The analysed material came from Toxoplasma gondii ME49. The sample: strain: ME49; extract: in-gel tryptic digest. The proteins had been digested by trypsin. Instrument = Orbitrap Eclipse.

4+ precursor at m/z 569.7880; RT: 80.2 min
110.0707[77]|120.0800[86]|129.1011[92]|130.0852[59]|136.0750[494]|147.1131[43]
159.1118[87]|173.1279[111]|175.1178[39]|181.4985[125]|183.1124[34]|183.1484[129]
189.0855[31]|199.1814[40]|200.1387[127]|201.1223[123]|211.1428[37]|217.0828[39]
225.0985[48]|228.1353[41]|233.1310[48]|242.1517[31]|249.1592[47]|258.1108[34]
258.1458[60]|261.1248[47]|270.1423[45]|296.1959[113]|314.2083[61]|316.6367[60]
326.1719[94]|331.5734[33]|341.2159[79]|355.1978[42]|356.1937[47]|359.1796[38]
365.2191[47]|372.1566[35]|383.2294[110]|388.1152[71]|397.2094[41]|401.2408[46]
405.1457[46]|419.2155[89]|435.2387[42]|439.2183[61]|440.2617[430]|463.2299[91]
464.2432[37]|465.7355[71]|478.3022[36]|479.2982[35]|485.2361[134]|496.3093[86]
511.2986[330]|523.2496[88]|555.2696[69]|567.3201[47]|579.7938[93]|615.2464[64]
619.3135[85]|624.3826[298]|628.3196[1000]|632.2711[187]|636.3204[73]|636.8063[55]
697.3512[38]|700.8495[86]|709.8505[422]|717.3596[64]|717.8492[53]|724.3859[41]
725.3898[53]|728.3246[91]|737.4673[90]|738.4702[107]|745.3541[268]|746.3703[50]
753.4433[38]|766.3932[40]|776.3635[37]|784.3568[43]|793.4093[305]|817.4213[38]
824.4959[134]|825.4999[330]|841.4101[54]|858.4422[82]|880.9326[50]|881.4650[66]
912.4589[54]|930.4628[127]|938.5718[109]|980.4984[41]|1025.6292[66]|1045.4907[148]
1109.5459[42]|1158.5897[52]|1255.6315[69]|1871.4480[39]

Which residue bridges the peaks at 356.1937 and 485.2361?
The gap comes to 129.0424. The residue that fits is glutamate (E), residue mass 129.0426.

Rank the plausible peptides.
NLQEM[Oxidation]ILYPIDHPEKYEK - confident

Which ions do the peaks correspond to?
147.11	y1+ +K
439.22	y3+ +YE
567.32	y4+ +K
793.41	y6+ +PE
397.21	y6++
930.46	y7+ +H
465.74	y7++
1045.49	y8+ +D
523.25	y8++
1158.59	y9+ +I
579.79	y9++
1255.63	y10+ +P
628.32	y10++
419.22	y10+++
709.85	y11++ +Y
766.39	y12++ +L
228.14	b2+ +NL
356.19	b3+ +Q
485.24	b4+ +E
632.27	b5+ +M[Oxidation]
745.35	b6+ +I
858.44	b7+ +L
129.10	y1-H2O+
130.09	y1-NH3+
258.15	y2-H2O+
912.46	y7-H2O+
619.31	y10-H2O++
700.85	y11-H2O++
615.25	b5-NH3+
728.32	b6-NH3+
841.41	b7-NH3+
200.14	a2+
717.36	a6+
183.15	int(PI-CO)
211.14	int(PI)
233.13	int(M[Oxidation]I-CO)
242.15	int(LQ)
258.11	int(QE)
261.12	int(M[Oxidation]I)
326.17	int(PID)
355.20	int(PEK)
405.15	int(QEM[Oxidation])
463.23	int(PIDH)
110.07	immonium H
136.08	immonium Y
Probably mixed in: LSLSLLAPPAR (2+), giving y1+ 175.12, b2+ 201.12, b3+ 314.21, b4+ 401.24, y4+ 440.26, y5+ 511.30, y6+ 624.38, y7+ 737.47, y8+ 824.50